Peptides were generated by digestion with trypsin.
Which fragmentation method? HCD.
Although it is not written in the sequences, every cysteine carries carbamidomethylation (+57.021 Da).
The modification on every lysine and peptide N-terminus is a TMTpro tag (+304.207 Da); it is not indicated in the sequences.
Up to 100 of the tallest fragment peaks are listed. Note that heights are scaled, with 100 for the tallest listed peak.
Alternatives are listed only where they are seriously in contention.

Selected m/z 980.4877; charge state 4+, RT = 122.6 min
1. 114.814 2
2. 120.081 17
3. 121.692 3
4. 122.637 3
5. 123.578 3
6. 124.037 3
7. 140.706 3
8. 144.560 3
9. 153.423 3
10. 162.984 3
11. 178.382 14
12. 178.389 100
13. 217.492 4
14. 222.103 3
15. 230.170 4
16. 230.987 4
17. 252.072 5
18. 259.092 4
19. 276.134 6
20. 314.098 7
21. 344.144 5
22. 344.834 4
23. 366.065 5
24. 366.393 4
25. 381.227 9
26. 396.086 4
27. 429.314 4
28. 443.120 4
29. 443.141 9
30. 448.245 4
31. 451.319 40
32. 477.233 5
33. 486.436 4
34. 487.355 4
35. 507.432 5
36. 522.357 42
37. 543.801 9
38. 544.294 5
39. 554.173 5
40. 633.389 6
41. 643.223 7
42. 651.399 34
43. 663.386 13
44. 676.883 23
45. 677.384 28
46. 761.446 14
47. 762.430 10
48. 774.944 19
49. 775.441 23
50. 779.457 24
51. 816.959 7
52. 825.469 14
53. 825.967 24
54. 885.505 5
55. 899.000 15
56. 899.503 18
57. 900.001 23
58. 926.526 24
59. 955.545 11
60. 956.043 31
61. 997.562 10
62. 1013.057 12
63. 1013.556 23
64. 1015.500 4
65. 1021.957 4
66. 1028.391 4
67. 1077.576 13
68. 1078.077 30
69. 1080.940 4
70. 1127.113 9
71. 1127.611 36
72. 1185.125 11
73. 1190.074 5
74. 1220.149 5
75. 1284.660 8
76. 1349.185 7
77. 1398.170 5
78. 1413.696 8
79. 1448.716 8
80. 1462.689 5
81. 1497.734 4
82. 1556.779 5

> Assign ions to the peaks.
451.319 = y1 | 522.357 = y2 | 651.399 = y3 | 779.457 = y4 | 926.526 = y5 | 997.562 = y6 | 676.883 = b10^2 | 774.944 = b12^2 | 825.469 = b13^2 | 899.000 = b14^2 | 955.545 = b15^2 | 1013.057 = b16^2 | 1077.576 = b17^2 | 1127.113 = b18^2 | 633.389 = y3-H2O | 761.446 = y4-H2O | 762.430 = y4-NH3 | 381.227 = y4-H2O^2 | 816.959 = b13-NH3^2 | 344.144 = internal DEV | 477.233 = internal TFID | 120.081 = imm F | 677.384 = b10^2 13C | 775.441 = b12^2 13C | 825.967 = b13^2 13C | 899.503 = b14^2 13C | 900.001 = b14^2 13C2 | 1013.556 = b16^2 13C | 1078.077 = b17^2 13C

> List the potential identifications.
NGQEPVRPGLPVTFIDEVDS[+79.9663]EEEAFQEAK [99%]

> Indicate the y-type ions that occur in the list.
y1, y2, y3, y4, y5 and y6.

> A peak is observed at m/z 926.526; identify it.
For m/z 926.526, the assignment is y5: the last 5 residues (FQEAK), charge 1+.

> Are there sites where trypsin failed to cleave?
The peptide contains none.